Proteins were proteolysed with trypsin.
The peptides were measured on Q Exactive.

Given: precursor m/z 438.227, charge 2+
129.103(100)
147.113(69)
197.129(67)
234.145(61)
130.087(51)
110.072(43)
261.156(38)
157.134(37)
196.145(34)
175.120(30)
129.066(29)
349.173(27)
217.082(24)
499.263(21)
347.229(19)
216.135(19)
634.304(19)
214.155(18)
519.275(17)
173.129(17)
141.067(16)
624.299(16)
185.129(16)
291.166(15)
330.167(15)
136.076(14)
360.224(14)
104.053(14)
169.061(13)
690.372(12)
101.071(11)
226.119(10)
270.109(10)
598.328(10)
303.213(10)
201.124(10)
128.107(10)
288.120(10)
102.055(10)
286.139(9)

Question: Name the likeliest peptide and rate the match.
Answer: QIDGIDSK
Assignment confidence: confident
Competing matches: none

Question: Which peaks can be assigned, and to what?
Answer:
mz,ion
101.071,a1
129.103,y1-H2O
130.087,y1-NH3
147.113,y1
214.155,a2
216.135,y2-H2O
234.145,y2
286.139,int IDG
349.173,y3
519.275,y5
624.299,b6-H2O
634.304,y6

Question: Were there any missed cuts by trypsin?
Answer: Count: 0.

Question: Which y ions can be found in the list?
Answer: y1, y2, y3, y5 and y6.